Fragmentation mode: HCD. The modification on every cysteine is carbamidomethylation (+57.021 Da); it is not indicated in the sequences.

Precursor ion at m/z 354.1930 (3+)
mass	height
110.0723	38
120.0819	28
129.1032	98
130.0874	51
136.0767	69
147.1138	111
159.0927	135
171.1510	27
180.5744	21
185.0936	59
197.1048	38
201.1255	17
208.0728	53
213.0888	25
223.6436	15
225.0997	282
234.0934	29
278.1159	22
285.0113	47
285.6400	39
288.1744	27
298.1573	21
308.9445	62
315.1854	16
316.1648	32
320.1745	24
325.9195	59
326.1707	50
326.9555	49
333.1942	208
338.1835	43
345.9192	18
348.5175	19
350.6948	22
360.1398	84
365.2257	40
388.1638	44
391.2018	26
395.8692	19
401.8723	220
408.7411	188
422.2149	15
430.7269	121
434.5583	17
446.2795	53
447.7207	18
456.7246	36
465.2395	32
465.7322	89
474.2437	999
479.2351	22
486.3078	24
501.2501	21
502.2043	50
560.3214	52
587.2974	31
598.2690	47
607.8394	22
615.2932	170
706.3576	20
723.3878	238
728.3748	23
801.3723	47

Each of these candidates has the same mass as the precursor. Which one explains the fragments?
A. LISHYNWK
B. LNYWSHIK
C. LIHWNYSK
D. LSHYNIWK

LSHYNIWK, option D. Compare the matched b and y ions: 4 for A, 4 for B, 2 for C and 13 for D.

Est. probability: 99%
Matched peaks:
mz,ion
474.2437,y7^2+
225.0997,int(SH)
723.3878,y5
333.1942,y2
615.2932,b5
159.0927,imm W
430.7269,y6^2+
147.1138,y1
129.1032,y1-H2O
465.7322,y7-NH3^2+
136.0767,imm Y
446.2795,y3
560.3214,y4
130.0874,y1-NH3
502.2043,int(SHYN)
598.2690,b5-NH3
388.1638,int(SHY)
338.1835,b3
110.0723,imm H
197.1048,int(SH-CO)
465.2395,y7-H2O^2+
316.1648,y2-NH3
587.2974,a5
391.2018,int(YNI)
320.1745,b3-H2O
728.3748,b6
278.1159,int(YN)
501.2501,b4
706.3576,y5-NH3
348.5175,prec-NH3^3+
201.1255,b2
315.1854,y2-H2O
422.2149,y6-NH3^2+
223.6436,y3^2+